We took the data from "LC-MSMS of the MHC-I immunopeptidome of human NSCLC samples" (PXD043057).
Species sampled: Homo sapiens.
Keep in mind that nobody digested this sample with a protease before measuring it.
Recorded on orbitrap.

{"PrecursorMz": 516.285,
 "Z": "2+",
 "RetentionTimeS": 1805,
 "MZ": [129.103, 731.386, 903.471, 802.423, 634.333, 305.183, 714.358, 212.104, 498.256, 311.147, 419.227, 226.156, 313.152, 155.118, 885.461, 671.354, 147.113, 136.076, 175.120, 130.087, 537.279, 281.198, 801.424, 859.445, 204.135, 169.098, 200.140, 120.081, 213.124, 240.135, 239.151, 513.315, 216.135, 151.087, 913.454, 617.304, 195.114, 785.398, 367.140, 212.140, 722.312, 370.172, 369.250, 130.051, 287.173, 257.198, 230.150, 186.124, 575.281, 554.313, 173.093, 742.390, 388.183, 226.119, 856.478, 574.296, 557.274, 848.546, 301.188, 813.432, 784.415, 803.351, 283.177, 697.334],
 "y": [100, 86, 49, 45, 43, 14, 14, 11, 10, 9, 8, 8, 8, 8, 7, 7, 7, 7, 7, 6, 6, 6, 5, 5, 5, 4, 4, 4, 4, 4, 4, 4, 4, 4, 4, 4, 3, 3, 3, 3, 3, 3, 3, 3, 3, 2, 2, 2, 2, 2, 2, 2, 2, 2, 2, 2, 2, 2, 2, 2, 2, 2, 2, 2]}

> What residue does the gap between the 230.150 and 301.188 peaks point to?
The spacing of 71.038 matches alanine (A), whose residue mass is 71.037.

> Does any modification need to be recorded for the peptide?
Nope.

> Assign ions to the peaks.
175.120: y1 +R | 537.279: y4 +TFN | 634.333: y5 +P | 731.386: y6 +P | 802.423: y7 +A | 903.471: y8 +T | 230.150: b2 +KT | 301.188: b3 +A | 617.304: y5-NH3 | 714.358: y6-NH3 | 784.415: y7-H2O | 785.398: y7-NH3 | 885.461: y8-H2O | 212.140: b2-H2O | 213.124: b2-NH3 | 283.177: b3-H2O | 169.098: int. AP | 173.093: int. TA | 195.114: int. PP | 557.274: int. PPTFN | 120.081: imm F

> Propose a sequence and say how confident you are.
#1 KTAPPTFNR	0.99

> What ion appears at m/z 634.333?
m/z 634.333 represents y5, namely the last 5 residues (PTFNR), charge 1+.